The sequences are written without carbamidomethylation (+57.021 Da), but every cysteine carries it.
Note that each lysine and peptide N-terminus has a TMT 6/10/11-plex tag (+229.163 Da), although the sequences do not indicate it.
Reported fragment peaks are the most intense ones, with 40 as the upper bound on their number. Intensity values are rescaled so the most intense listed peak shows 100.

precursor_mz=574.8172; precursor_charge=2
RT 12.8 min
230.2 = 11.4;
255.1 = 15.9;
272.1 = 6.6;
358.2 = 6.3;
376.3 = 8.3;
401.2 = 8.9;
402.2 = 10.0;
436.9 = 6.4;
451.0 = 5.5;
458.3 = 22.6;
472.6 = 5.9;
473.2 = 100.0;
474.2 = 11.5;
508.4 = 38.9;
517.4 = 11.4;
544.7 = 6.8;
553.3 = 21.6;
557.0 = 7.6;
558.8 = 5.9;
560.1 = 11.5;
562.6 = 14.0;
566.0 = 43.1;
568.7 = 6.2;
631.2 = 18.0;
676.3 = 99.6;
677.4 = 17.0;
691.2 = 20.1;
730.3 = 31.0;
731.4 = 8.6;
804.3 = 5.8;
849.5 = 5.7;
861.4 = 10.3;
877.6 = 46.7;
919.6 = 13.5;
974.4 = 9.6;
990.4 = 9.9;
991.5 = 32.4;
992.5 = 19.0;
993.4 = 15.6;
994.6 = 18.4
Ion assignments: b(3) (473.2); y(6) (676.3); parent-H2O 2+ (566.0); b(6) (730.3); b(5) (631.2); y(6) M+1 (677.4); y(2)-NH3 (255.1); b(3) M+1 (474.2); b(4) (560.1); y(3)-NH3 (402.2); b(8) (974.4); y(3)-H2O (401.2); b(6) M+1 (731.4); y(2) (272.1); b(2) (358.2); a(7) (849.5)
Candidate peptides: {"GADSAVFPR": "secure, 99%"}
Modified residues: only the fixed ones
Elemental formula: C48[13C]4H82N13[15N]O15
Theoretical neutral mass: 1147.6189 Da
Intensity explained: 53%
Cleavages seen: 7 of 8
Taxon: Homo sapiens
Observed mass: 1147.620 Da
Stretches of unproven order: G1-A2

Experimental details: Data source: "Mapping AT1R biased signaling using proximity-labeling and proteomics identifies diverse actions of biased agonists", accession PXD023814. Species: Homo sapiens. Sample conditions: material: cells (streptavidin-enriched proximity-labeled proteins); genotype: doxycycline-inducible AT1R-APEX overexpression; extract: biotin-streptavidin enrichment; method: TMT multiplexed labeling, Orbitrap. The proteins had been digested by trypsin. MS/MS fragmentation: CID. Low-resolution MS/MS; allow 0.5 m/z on fragment masses.